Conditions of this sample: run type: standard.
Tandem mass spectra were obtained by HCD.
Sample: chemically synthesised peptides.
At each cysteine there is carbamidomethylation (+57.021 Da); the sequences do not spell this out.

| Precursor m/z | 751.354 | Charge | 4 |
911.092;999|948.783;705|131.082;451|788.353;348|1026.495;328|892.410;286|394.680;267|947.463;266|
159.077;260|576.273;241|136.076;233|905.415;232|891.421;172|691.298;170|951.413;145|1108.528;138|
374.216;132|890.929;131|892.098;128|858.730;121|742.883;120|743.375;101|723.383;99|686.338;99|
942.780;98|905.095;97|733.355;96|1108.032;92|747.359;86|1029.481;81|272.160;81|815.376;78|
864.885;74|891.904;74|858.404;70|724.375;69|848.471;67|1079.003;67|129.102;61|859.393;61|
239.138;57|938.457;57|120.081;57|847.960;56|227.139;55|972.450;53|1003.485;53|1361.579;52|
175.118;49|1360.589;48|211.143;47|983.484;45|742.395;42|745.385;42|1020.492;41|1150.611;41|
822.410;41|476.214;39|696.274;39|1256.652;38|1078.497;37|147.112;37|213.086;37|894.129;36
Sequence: SALGTESPRFLDRPDFFDYPDSDQAR
Reliability: 99%
Alternatives: n/a
Modified residues: none
Molecular formula: C132H192N36O45
Backbone bonds with an ion: 13 of 25
Measured neutral mass: 3001.387 Da
Order taken from the database: G4-T5, S7-D12, R13-D15, F16-D18, S22-D23, Q24-A25
Labelled peaks: y1 at 175.12 | y3 at 374.22 | y5 at 576.27 | y6 at 691.30 | y7 at 788.35 | y7++ at 394.68 | y8 at 951.41 | y8++ at 476.21 | y11 at 1360.59 | y14++ at 864.89 | y20+++ at 815.38 | y21+++ at 858.40 | y23+++ at 911.09 | y24+++ at 948.78 | y25+++ at 972.45 | b2 at 159.08 | b3 at 272.16 | b18++ at 1026.50 | b19++ at 1108.03 | b10-NH3 at 1029.48 | b12-H2O at 1256.65 | a2 at 131.08 | int(PD) at 213.09 | Imm-F at 120.08 | Imm-Y at 136.08 | b19++ isotope at 1108.53